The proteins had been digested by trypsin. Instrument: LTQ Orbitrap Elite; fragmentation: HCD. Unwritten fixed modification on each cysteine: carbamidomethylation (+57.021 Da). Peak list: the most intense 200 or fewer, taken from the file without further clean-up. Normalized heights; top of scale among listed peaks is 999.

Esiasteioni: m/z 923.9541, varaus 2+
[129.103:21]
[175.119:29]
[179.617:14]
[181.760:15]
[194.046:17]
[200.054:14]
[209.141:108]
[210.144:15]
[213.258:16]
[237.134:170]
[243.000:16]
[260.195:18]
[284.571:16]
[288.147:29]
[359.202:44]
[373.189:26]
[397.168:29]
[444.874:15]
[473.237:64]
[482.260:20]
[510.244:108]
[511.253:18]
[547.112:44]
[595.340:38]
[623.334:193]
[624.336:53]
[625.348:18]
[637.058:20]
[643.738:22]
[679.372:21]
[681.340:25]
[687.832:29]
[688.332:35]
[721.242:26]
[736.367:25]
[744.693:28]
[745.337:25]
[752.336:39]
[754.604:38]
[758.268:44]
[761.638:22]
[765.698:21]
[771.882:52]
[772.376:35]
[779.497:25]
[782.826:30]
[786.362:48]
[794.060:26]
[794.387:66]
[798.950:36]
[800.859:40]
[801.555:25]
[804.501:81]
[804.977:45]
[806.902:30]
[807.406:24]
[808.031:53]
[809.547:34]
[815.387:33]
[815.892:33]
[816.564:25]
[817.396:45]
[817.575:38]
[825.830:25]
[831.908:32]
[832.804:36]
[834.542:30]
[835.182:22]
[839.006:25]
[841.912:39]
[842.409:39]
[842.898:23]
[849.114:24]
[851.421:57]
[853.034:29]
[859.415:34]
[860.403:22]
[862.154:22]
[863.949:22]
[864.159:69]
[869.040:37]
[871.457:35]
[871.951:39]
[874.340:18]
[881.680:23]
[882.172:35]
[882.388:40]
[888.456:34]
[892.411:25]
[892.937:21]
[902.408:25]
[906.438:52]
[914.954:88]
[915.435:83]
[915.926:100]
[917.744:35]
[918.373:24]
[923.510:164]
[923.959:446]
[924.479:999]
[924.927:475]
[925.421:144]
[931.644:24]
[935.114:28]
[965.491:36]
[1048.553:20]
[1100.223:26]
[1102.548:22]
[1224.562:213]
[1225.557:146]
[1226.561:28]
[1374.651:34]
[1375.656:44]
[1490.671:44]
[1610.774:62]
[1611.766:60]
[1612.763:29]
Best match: HVCLIPSSAHGTNPASAQ
Posterior probability: 0.90
Lower-ranked matches: none
Modified residues: only the fixed ones; Chemical formula: C77H123N25O26S; Share of listed intensity explained: 30%; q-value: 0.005; Stretches of unproven order: H1-V2, P6-A9, T12-N13, A17-Q18
Labelled peaks: y(13)+ (1224.562), b(5)+ (623.334), b(2)+ (237.134), y(13)+ 13C (1225.557), a(2)+ (209.141), b(4)+ (510.244), precursor-H2O++ (914.954), precursor-NH3++ (915.435), y(5)+ (473.237), y(16)+ (1610.774), y(16)+ 13C (1611.766), b(5)+ 13C (624.336), b(15)++ (771.882), b(13)+ 13C (1375.656), b(17)-H2O++ (841.912), b(17)-H2O++ 13C (842.409), a(5)+ (595.340), b(9)+ (965.491), y(7)+ (688.332), b(15)++ 13C (772.376), b(13)+ (1374.651), b(16)++ 13C (815.892), b(16)++ (815.387), b(3)+ (397.168), b(13)++ (687.832), y(16)+ 13C2 (1612.763), y(13)+ 13C2 (1226.561), internal VCL (373.189), y(8)+ (745.337), b(14)++ (736.367), b(10)+ (1102.548), a(2)+ 13C (210.144)